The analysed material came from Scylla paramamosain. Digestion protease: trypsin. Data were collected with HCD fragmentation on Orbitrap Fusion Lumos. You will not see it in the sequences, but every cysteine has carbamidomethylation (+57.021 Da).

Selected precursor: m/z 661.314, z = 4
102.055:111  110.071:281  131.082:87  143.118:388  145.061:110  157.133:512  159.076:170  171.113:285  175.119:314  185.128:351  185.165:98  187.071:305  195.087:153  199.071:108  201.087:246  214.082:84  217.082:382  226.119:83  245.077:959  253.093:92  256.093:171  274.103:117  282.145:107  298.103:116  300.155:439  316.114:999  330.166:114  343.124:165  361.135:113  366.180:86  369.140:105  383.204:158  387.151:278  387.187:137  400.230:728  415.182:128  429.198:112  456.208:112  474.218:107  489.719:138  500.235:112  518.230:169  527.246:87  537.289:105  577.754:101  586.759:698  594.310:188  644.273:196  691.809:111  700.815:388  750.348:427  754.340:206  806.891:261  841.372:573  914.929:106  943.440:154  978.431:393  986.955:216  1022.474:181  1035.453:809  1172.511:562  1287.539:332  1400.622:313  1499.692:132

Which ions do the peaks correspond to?
| m/z | ion |
|---|---|
| 316.114 | int ADE |
| 245.077 | int DE |
| 1035.453 | y9 |
| 400.230 | y3 |
| 586.759 | y10^2 |
| 841.372 | y7 |
| 1172.511 | y10 |
| 157.133 | a2 |
| 300.155 | b3 |
| 750.348 | y13^2 |
| 978.431 | y8 |
| 143.118 | int AV-28 |
| 700.815 | y12^2 |
| 217.082 | int SE |
| 185.128 | b2 |
| 1287.539 | y11 |
| 175.119 | y1 |
| 1400.622 | y12 |
| 187.071 | int AD |
| 171.113 | int AV |
| 110.071 | imm(H) |
| 387.151 | int ADEA |
| 806.891 | y14^2 |
| 201.087 | int EA |
| 986.955 | y18^2 |
| 754.340 | y6 |
| 644.273 | y11^2 |
| 594.310 | y5 |
| 1022.474 | y19^2 |
| 256.093 | int GSE-18 |
| 159.076 | int AS |
| 518.230 | y9^2 |
| 383.204 | y3-17 |
| 943.440 | y17^2 |
| 195.087 | int HG |
| 489.719 | y8^2 |
| 387.187 | int GSEL |
| 1499.692 | y13 |
| 415.182 | int DEAV |
| 274.103 | int GSE |
| 298.103 | int ADE-18 |
| 330.166 | int SEL |
| 361.135 | int SGSE |
| 429.198 | b4 |
| 500.235 | b5 |
| 102.055 | imm(E) |
| 691.809 | y12-18^2 |
| 145.061 | int SG |
| 199.071 | int SE-18 |
| 282.145 | b3-18 |
| 914.929 | y16^2 |
| 537.289 | y4 |
| 577.754 | y10-18^2 |
| 253.093 | int DH |
| 131.082 | int AS-28 |
| 366.180 | int LDH |
| 226.119 | int PQ |

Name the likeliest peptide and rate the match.
LADEAVASGSELVLDHGHSCGHPQR 99%

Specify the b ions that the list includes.
b2, b3, b4 and b5.

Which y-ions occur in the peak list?
y1, y3, y4, y5, y6, y7, y8, y9, y10, y11, y12, y13, y14, y16, y17, y18 and y19.

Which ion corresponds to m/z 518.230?
Identity of m/z 518.230: y9^2 - the last 9 residues (GHSCGHPQR), charge 2+.

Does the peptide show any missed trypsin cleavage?
It has none.